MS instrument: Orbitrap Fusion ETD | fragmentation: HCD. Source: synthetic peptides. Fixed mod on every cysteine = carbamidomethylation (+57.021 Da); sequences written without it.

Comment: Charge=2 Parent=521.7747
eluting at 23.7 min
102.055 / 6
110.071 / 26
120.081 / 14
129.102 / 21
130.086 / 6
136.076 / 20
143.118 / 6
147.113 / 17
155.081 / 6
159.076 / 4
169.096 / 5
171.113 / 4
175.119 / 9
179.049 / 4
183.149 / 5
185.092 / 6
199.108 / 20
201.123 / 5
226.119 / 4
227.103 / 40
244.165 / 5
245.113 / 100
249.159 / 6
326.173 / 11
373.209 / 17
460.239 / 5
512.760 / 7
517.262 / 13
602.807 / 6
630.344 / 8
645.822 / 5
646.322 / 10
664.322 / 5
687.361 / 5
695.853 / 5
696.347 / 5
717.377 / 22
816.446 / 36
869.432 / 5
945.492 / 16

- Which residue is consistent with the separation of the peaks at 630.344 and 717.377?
  Gap 87.033: serine (S), residue mass 87.032.

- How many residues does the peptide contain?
  It contains 10 residues.

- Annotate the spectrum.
  147.113 y1; 373.209 y3; 460.239 y4; 517.262 y5; 630.344 y6; 717.377 y7; 816.446 y8; 945.492 y9; 227.103 b2; 326.173 b3; 129.102 y1-H2O; 130.086 y1-NH3; 199.108 a2; 143.118 internal IG-CO; 171.113 internal IG; 185.092 internal SP; 201.123 internal SI; 102.055 Imm-E

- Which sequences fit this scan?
  PEVSIGSPEK
ID confidence: 0.99

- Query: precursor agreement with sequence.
  Error +0.6 ppm vs. calculated m/z 521.7744.

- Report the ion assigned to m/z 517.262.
  m/z 517.262 is labelled y5, which refers to the last 5 residues (GSPEK), charge 1+.

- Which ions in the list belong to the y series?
  y1, y3, y4, y5, y6, y7, y8 and y9.

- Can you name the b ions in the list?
  b2 and b3.